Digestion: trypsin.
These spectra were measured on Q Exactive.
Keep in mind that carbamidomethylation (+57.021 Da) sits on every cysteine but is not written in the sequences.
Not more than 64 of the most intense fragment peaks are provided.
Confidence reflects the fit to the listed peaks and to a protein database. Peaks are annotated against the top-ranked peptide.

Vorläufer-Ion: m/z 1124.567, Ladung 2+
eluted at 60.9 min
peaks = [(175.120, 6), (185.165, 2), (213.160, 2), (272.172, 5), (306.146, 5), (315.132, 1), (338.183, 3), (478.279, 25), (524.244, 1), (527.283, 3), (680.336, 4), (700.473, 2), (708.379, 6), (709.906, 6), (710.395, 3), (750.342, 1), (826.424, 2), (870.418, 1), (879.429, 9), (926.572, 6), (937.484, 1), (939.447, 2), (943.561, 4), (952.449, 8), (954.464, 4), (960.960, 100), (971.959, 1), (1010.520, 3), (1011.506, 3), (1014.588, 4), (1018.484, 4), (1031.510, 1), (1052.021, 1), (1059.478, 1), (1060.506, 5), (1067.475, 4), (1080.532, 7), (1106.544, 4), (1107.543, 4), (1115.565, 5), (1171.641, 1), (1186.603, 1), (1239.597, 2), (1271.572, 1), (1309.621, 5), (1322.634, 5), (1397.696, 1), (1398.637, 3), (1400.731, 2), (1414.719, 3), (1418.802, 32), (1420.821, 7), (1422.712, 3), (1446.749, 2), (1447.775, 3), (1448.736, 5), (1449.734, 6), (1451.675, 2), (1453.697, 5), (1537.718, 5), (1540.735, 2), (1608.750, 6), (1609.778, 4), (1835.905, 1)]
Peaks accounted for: no ion series assigned
Rank 1: not identified